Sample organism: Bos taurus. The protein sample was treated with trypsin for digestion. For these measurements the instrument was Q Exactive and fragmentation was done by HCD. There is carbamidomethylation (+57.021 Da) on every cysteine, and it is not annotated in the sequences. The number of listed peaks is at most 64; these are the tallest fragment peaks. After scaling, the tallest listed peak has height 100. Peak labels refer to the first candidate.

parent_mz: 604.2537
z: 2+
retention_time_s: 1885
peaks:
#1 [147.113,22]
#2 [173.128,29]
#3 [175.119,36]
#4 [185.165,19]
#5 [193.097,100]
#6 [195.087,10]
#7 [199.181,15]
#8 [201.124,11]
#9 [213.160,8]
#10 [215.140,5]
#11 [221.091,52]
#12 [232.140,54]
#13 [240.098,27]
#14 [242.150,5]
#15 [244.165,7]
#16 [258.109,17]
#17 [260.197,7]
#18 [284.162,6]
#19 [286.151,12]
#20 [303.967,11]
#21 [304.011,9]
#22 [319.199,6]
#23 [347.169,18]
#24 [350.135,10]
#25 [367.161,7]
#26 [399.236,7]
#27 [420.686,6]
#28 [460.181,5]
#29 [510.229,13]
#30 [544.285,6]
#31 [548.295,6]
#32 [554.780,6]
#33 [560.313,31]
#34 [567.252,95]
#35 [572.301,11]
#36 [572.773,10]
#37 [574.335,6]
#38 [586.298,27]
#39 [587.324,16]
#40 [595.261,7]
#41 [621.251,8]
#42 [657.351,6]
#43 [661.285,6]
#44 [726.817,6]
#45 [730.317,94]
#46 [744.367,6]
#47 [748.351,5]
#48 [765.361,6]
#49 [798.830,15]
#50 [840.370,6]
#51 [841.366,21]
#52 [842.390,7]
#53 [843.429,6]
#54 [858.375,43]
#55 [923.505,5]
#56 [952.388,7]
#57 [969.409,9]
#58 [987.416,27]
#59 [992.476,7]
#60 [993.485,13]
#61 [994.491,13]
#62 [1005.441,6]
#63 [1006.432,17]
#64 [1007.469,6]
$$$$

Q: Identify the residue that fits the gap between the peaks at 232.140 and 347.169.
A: Here the gap is 115.029, a match for aspartate (D) with its residue mass of 115.027.

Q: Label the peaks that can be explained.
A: 175.119 [y1], 193.097 [a2], 221.091 [b2], 232.140 [y2], 240.098 [internal EQ-H2O], 258.109 [internal EQ], 347.169 [y3], 350.135 [b3], 420.686 [y7-H2O(2+)], 460.181 [b4-H2O], 510.229 [y4], 567.252 [y5], 730.317 [y6], 840.370 [y7-H2O], 858.375 [y7], 969.409 [y8-H2O], 987.416 [y8]

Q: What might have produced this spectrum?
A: GYEQYGYDGR (confidence 99%)

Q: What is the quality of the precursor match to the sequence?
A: The computed m/z is 604.2544; the error is therefore -1.1 ppm.